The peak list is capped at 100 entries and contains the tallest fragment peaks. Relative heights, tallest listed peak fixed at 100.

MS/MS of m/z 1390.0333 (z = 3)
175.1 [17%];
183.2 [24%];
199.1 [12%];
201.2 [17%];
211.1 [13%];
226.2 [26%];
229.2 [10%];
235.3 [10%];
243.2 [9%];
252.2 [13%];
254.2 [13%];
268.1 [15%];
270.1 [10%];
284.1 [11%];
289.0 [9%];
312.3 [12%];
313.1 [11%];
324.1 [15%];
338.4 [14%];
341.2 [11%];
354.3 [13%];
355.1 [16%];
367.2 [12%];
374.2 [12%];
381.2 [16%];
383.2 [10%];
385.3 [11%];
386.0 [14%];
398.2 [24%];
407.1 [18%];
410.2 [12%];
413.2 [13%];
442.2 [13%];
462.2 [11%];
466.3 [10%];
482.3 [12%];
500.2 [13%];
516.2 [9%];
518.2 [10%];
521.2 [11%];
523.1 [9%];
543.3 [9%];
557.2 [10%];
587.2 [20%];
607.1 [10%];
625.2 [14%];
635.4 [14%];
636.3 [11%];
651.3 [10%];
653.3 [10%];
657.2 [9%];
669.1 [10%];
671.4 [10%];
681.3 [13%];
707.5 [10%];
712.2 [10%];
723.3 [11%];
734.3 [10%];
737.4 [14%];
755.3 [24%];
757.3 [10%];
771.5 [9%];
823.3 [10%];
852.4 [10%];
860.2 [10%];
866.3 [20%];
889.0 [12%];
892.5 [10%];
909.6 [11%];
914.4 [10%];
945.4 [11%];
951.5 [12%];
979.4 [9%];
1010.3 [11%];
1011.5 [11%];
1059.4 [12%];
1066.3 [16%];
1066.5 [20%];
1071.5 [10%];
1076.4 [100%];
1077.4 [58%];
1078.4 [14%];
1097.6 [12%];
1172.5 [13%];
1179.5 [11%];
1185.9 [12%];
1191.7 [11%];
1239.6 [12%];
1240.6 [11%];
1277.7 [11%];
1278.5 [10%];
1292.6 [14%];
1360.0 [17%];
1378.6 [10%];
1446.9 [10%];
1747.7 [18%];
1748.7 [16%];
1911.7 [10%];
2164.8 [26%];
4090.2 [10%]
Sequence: SLNSPKQPVDIATDLNAPILGLYGGQDNSIPQESVETMR
Estimated probability: 90%
Modified residues: none
Theoretical neutral mass: 4167.0794 Da
Mass error: -0.3 ppm
Explained intensity: 35%
Bond coverage: 16 of 38
Protein match: Putative carboxymethylenebutenolidase (ysgA, P56262)
Species: Escherichia coli
Neutral mass: 4167.078 Da
Residues the ladder does not order: S1-L2, N3-Q7, A12-D14, L15-I19, L20-Y23, G25-N28, S29-I30, Q32-S34, V35-E36, T37-M38
Ions assigned: y1+ +R 175.1, y3+ +TM 407.1, y5+ +VE 635.4, y8+ +QES 979.4, y9+ +P 1076.4, y16+ 1747.7, y20++ 1097.6, b2+ +SL 201.2, b7+ 755.3, b8+ +P 852.4, b9+ +V 951.5, b10+ +D 1066.5, b11+ +I 1179.5, b14++ +ATD 734.3, b24++ 1239.6, b28++ 1446.9, y2-NH3+ 289.0, y4-H2O+ 518.2, y9-NH3+ 1059.4, y10-NH3+ 1172.5, b2-H2O+ 183.2, b5-NH3+ 482.3, b7-H2O+ 737.4, a4+ 374.2, y9+ iso1 1077.4, y16+ iso1 1748.7

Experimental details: The sample analysed here came from Escherichia coli. The proteins were cleaved with trypsin. Analysis was carried out on Orbitrap Fusion Lumos. The fragment scans are low resolution (about ±0.5 m/z).